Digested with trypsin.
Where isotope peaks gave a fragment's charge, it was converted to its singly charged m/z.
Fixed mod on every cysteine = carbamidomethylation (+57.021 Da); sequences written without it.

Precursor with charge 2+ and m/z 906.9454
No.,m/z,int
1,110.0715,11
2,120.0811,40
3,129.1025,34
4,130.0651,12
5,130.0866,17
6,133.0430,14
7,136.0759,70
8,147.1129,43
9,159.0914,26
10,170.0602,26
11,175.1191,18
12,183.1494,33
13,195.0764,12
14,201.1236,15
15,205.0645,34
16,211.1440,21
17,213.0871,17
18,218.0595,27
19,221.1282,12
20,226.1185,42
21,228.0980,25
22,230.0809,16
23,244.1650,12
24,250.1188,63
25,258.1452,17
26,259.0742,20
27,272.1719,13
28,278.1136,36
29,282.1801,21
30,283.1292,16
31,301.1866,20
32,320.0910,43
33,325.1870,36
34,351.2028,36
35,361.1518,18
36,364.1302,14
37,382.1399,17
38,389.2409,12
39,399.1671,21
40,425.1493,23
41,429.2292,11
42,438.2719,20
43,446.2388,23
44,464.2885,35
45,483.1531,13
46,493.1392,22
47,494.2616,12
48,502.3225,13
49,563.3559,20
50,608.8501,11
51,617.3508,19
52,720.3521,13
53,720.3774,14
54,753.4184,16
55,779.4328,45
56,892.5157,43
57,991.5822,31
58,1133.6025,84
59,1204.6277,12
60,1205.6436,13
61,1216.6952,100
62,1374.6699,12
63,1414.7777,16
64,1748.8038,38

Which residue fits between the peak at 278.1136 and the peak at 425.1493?
Difference 147.0357, in line with methionine (M) with oxidation (residue mass 147.0354).

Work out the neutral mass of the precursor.
With 1.00728 as the proton mass, (m/z − 1.00728) × 2 = 1811.876 Da.

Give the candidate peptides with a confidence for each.
NYM[+15.9949]GDPQVISEVLGFK
Estimated probability: 99%

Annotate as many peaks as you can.
147.1129 is y1 +K | 351.2028 is y3 +GF | 464.2885 is y4 +L | 563.3559 is y5 +V | 779.4328 is y7 +SE | 892.5157 is y8 +I | 991.5822 is y9 +V | 1216.6952 is y11 +PQ | 608.8501 is y11^2 | 278.1136 is b2 +NY | 425.1493 is b3 +M[+15.9949] | 129.1025 is y1-H2O | 130.0866 is y1-NH3 | 361.1518 is b3-CH4SO | 250.1188 is a2 | 320.0910 is internal M[+15.9949]GD | 325.1870 is internal PQV | 438.2719 is internal PQVI | 483.1531 is internal YM[+15.9949]GD | 120.0811 is Imm-F | 136.0759 is Imm-Y

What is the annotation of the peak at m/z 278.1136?
The ion observed at m/z 278.1136 is b2. It represents the first 2 residues (NY), charge 1+.

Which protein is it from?
THO complex subunit 2 (LOC118263305, A0A9R0CW04, Spodoptera frugiperda), residues 237 to 252 (shared; other genes: 2).